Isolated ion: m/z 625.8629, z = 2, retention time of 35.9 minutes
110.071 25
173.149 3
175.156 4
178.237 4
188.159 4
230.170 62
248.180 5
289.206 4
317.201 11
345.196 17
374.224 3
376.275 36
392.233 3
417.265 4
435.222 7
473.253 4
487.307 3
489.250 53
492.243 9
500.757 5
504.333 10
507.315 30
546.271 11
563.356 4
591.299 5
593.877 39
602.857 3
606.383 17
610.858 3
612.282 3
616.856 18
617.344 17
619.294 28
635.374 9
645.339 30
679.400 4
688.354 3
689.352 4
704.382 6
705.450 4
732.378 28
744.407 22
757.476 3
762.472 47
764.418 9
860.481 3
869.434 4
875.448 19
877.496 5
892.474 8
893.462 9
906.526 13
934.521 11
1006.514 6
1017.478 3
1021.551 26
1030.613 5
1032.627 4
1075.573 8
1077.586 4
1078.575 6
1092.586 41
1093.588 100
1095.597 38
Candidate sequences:
  [+229.1629]-SGDGVVMK[+229.1629], 99%
Chemical formula: C48[13C]8H97N11[15N]2O16S
Precursor mass error: +0.5 ppm
Intensity explained: 43%
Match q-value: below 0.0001
Protein's organism: Felis catus
Measured neutral mass: 1249.711 Da
Fragment annotation: 230.17: tag ion; 289.21: a1; 317.20: b1; 374.22: b2; 376.28: y1; 489.25: b3; 507.32: y2; 546.27: b4; 606.38: y3; 616.86: prec-18^2; 617.34: prec-17^2; 645.34: b5; 705.45: y4; 744.41: b6; 762.47: y5; 860.48: y6-17; 875.45: b7; 877.50: y6; 934.52: y7

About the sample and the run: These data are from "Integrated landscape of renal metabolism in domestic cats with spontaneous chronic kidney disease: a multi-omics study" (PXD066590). Sample organism: Felis catus. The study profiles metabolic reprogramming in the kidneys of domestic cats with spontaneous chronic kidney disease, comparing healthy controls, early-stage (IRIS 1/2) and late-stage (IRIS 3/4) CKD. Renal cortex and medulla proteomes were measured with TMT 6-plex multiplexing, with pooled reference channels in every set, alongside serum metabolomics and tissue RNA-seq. Recorded for this sample: material: kidney cortex. The digesting enzyme was trypsin. Measurements were performed with Orbitrap Fusion Lumos as the instrument.